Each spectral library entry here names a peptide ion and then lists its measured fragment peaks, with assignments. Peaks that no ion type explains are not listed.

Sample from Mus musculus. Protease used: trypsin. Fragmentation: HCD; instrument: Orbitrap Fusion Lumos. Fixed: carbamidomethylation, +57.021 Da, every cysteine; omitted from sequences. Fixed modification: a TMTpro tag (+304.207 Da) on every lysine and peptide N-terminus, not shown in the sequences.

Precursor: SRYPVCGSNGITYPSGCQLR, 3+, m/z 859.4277
<peaks>
136.076:14 = Imm-Y
175.119:31 = y1
274.677:11 = b2^2
409.203:8 = y7^2
490.734:6 = y8^2
633.313:8 = y5
663.334:17 = b9^2
683.332:8 = y12^2
691.845:59 = b10^2
694.384:17 = b3-NH3
720.345:10 = y6
748.386:24 = b11^2
789.903:21 = b12-H2O^2
798.911:24 = b12^2
800.374:26 = y7-NH3
817.400:100 = y7
853.752:26 = precursor-NH3^3
871.438:10 = b13-H2O^2
880.441:16 = b13^2
890.499:9 = b5-NH3
980.461:39 = y8
1081.509:57 = y9
1194.588:10 = y10
1251.611:15 = y11
1669.746:7 = y15
1865.864:14 = y17
</peaks>
P(correct): 99%

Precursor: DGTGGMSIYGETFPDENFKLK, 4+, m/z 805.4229
<peaks>
120.081:18 = Imm-F
136.076:25 = Imm-Y
305.216:40 = cleaved tag
451.321:100 = y1
498.863:10 = y3^2
564.408:20 = y2
629.419:14 = y5^2
692.357:35 = b5
799.975:56 = y8^2
873.511:22 = y9^2
892.419:44 = b7-H2O
910.428:44 = b7
924.045:13 = y10^2
1017.068:14 = y12^2
</peaks>
P(correct): 90%